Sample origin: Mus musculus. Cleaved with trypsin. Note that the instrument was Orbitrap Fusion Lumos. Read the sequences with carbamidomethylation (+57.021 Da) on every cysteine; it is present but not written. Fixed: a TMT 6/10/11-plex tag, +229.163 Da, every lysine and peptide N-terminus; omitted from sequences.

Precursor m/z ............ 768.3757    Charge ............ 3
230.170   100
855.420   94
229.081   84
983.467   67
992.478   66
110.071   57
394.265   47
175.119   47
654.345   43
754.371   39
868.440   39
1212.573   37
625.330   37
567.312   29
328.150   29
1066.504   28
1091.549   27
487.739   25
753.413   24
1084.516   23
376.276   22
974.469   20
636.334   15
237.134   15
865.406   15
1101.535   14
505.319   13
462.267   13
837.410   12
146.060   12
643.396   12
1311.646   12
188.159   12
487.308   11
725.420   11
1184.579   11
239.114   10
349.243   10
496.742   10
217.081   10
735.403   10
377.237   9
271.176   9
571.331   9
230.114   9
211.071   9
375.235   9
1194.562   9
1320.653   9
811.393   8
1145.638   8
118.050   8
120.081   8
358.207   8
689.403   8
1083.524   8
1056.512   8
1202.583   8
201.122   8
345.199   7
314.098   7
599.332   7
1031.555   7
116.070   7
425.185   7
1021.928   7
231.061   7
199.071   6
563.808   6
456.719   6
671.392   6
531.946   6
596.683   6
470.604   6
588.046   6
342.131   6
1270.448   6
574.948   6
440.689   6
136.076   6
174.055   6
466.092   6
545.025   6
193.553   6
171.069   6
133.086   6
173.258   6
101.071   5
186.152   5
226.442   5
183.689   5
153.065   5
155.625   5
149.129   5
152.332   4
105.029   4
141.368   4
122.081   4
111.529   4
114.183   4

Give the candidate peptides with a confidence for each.
* FW(kyn)SVDDTQVHTEYSSLR (confidence 90%)

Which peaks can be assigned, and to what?
m/z 230.170: tag ion
m/z 855.420: y7
m/z 983.467: b6
m/z 992.478: y8
m/z 110.071: immonium H
m/z 175.119: y1
m/z 654.345: b3
m/z 754.371: y6
m/z 868.440: b5
m/z 1212.573: b8
m/z 625.330: y5
m/z 567.312: b2
m/z 1066.504: b7-H2O
m/z 1091.549: y9
m/z 487.739: y8-H2O²⁺
m/z 753.413: b4
m/z 1084.516: b7
m/z 974.469: y8-H2O
m/z 636.334: b3-H2O
m/z 237.134: internal VH
m/z 462.267: y4
m/z 837.410: y7-H2O
m/z 1311.646: b9
m/z 725.420: a4
m/z 1184.579: a8
m/z 239.114: internal HT
m/z 349.243: a1
m/z 496.742: y8²⁺
m/z 217.081: internal DT
m/z 735.403: b4-H2O
m/z 377.237: b1
m/z 271.176: y2-NH3
m/z 230.114: internal TQ
m/z 375.235: y3
m/z 1194.562: b8-H2O
m/z 1320.653: y11
m/z 120.081: immonium F
m/z 358.207: y3-NH3
m/z 1056.512: a7
m/z 1202.583: y10-NH3
m/z 201.122: internal SL
m/z 231.061: internal DD
m/z 199.071: internal DT-H2O
m/z 136.076: immonium Y
m/z 101.071: immonium Q

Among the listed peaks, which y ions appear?
y1, y3, y4, y5, y6, y7, y8, y9 and y11.

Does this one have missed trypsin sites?
Count: 0.

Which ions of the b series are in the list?
b1, b2, b3, b4, b5, b6, b7, b8 and b9.